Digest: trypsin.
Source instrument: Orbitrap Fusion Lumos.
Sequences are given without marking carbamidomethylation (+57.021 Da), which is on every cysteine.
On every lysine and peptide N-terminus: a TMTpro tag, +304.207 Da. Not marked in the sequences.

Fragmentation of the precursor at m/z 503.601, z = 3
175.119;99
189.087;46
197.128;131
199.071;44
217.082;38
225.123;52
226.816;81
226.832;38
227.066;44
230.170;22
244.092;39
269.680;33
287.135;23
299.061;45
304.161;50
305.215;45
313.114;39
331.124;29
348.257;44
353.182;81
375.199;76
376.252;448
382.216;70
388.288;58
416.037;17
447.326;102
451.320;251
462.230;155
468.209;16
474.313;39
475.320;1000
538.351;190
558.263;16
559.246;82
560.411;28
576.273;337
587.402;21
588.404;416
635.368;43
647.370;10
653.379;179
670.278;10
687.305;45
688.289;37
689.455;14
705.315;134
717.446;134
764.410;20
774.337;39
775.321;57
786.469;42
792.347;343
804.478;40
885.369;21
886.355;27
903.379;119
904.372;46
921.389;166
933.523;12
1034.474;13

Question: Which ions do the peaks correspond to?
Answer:
| m/z | ion |
|---|---|
| 175.119 | y1 +R |
| 304.161 | y2 +E |
| 375.199 | y3 +A |
| 462.230 | y4 +S |
| 576.273 | y5 +N |
| 705.315 | y6 +E |
| 792.347 | y7 +S |
| 921.389 | y8 +E |
| 1034.474 | y9 +I |
| 376.252 | b1 +A |
| 475.320 | b2 +V |
| 588.404 | b3 +I |
| 717.446 | b4 +E |
| 804.478 | b5 +S |
| 933.523 | b6 +E |
| 287.135 | y2-NH3 |
| 558.263 | y5-H2O |
| 559.246 | y5-NH3 |
| 687.305 | y6-H2O |
| 688.289 | y6-NH3 |
| 774.337 | y7-H2O |
| 775.321 | y7-NH3 |
| 903.379 | y8-H2O |
| 904.372 | y8-NH3 |
| 786.469 | b5-H2O |
| 348.257 | a1 |
| 447.326 | a2 |
| 560.411 | a3 |
| 689.455 | a4 |
| 189.087 | internal ES-CO |
| 199.071 | internal ES-H2O |
| 217.082 | internal ES |
| 244.092 | internal EN |
| 313.114 | internal SEN-H2O |
| 331.124 | internal SEN |
| 305.215 | tag ion |

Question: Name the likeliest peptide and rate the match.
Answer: AVIESENSAER [99%]

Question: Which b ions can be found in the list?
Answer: b1, b2, b3, b4, b5 and b6.

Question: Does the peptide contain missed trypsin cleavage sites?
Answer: It has none.

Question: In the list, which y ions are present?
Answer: y1, y2, y3, y4, y5, y6, y7, y8 and y9.

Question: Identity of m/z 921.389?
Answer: m/z 921.389 = y8; the last 8 residues (ESENSAER), charge 1+.